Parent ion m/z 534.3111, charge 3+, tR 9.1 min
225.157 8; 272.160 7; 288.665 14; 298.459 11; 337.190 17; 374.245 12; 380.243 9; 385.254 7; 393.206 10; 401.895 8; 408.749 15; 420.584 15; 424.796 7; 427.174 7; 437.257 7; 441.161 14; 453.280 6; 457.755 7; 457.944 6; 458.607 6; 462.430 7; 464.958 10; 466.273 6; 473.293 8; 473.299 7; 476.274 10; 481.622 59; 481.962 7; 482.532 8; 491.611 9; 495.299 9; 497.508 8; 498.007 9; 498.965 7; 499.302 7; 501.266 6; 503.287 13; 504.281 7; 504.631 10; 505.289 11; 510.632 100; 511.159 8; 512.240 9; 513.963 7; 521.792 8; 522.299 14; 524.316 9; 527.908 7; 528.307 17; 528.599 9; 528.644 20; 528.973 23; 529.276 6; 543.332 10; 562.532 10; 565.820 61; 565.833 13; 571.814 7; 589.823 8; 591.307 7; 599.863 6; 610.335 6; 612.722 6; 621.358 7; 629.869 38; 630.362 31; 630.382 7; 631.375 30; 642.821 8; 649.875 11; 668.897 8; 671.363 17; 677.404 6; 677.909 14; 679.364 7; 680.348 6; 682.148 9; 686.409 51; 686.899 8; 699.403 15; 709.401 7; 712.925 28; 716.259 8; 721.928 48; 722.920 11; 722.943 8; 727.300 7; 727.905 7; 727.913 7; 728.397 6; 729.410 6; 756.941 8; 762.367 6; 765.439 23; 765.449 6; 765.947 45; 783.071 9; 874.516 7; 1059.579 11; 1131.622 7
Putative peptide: ASALKAWGGKKENLK
Confidence in the match: near certain
PTMs: none | Elemental formula: C72H121N21O20 | Share of listed intensity explained: 49% | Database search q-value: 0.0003 | Measured neutral mass: 1599.911 Da | Stretches of unproven order: none
Ion assignments:
374.245 y3
503.287 y4
631.375 y5
380.243 y6(2+)
408.749 y7(2+)
437.257 y8(2+)
1059.579 y9
565.820 y10(2+)
629.869 y11(2+)
686.409 y12(2+)
457.944 y12(3+)
721.928 y13(2+)
481.622 y13(3+)
765.439 y14(2+)
510.632 y14(3+)
728.397 b7
671.363 b13(2+)
727.913 b14(2+)
521.792 y9-17(2+)
621.358 y11-17(2+)
677.404 y12-18(2+)
677.909 y12-17(2+)
712.925 y13-18(2+)
756.941 y14-17(2+)
453.280 b5-18
524.316 b6-18
528.307 p-18(3+)
528.644 p-17(3+)
272.160 int. SAL
499.302 int. LKAW

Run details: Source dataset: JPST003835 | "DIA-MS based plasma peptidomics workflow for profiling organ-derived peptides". The sample derives from Mus musculus. Experimental condition: material: hippocampus; extract: endogenous peptide extract. Peptides analyzed as is, no protease digest. Mass spectrometer: timsTOF HT.